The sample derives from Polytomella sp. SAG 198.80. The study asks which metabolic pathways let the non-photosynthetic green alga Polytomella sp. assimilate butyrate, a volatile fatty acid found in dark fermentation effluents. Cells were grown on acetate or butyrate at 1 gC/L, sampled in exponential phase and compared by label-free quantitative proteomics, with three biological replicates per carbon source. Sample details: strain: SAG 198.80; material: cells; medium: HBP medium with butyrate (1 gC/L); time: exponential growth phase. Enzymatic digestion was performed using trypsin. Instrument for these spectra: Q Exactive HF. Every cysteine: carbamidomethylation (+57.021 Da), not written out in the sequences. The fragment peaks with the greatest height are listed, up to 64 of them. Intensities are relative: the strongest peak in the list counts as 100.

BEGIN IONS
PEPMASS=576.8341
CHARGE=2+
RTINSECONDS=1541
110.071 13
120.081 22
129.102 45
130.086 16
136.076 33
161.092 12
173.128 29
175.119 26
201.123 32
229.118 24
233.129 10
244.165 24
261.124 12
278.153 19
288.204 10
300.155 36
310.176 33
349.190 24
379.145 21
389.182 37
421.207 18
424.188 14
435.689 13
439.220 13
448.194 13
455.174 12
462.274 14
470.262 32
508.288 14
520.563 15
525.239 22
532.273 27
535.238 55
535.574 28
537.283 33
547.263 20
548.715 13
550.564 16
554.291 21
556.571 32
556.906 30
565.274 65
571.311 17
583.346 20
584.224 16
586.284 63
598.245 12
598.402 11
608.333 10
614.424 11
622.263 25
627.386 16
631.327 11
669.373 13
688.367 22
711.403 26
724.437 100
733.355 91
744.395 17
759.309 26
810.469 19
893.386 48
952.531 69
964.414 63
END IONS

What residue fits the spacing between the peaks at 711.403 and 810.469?
The spacing of 99.066 matches valine (V), whose residue mass is 99.068.

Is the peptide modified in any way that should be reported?
Modifications to report: none.

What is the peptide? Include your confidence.
SLAAVQLPEPK (confidence 99%)

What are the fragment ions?
129.102 = y1-H2O, 130.086 = y1-NH3, 173.128 = a2, 201.123 = b2, 244.165 = y2, 470.262 = y4, 583.346 = y5, 711.403 = y6, 810.469 = y7, 952.531 = y9
Further peaks fit a co-eluting peptide: TSACFFEYK (2+, m/z 576.75): 310.176 = y2, 439.220 = y3, 586.284 = y4, 733.355 = y5, 893.386 = y6